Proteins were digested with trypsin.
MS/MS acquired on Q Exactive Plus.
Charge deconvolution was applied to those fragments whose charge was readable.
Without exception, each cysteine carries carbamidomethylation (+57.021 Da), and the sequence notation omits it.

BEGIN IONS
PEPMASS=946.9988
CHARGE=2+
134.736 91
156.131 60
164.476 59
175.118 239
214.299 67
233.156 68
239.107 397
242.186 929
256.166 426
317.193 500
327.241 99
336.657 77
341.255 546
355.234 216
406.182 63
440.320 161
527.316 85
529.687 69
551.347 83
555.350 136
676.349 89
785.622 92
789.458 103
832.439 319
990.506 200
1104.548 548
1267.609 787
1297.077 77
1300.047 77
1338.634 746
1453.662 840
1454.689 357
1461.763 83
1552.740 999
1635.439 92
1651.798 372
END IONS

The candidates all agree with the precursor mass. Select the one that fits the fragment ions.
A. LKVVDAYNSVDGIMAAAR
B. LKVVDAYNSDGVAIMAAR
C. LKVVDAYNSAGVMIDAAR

Pick C, LKVVDAYNSAGVMIDAAR. Per candidate, the matched b and y ions number 14 for A, 14 for B and 17 for C.

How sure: 0.99
Peaks accounted for:
175.118	y1+
317.193	y3+
676.349	y6+
832.439	y8+
990.506	y10+
1104.548	y11+
1267.609	y12+
1338.634	y13+
1453.662	y14+
1552.740	y15+
1651.798	y16+
242.186	b2+
341.255	b3+
440.320	b4+
555.350	b5+
789.458	b7+
1461.763	b14+
327.241	int(KVV)